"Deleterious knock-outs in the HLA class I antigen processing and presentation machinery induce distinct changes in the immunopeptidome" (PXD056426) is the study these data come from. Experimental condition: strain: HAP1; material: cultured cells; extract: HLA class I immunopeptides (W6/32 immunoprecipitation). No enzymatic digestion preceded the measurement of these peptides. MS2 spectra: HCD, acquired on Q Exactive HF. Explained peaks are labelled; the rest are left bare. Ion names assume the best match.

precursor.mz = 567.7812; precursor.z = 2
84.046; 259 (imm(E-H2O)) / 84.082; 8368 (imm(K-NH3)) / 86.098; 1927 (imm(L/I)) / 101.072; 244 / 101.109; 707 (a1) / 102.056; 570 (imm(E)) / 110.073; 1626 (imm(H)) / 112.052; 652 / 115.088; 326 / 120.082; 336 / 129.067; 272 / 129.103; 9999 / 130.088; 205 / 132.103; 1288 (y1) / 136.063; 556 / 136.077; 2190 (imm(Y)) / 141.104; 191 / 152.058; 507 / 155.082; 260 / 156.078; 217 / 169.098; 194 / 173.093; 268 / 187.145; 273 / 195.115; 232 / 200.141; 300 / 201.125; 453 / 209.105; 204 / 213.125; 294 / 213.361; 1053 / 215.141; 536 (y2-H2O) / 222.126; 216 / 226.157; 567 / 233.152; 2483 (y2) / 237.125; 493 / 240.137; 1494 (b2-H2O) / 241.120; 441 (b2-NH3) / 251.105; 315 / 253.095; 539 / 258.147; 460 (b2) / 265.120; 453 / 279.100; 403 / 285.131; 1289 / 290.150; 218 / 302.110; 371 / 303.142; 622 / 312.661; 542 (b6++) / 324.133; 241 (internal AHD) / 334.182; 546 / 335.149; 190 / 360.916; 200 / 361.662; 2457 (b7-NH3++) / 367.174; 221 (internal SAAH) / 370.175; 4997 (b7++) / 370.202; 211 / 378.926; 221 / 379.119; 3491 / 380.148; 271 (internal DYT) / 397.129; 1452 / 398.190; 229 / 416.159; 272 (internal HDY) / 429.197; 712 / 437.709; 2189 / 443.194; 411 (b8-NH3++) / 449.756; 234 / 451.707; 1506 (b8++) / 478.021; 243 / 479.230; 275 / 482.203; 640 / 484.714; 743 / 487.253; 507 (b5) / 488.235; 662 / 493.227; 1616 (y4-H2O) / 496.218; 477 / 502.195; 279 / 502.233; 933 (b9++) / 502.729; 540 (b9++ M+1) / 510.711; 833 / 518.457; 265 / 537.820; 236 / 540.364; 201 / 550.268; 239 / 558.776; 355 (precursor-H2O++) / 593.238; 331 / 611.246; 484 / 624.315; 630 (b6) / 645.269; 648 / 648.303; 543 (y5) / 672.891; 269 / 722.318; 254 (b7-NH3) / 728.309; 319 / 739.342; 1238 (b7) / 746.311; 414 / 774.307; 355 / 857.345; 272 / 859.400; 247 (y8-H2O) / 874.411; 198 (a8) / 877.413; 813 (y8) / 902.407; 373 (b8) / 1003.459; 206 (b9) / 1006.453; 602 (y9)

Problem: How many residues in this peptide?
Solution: Number of residues: 10.

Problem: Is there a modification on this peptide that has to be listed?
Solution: Modifications to report: none.

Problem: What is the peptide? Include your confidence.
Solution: KESAAHDYTL
P(correct): 99%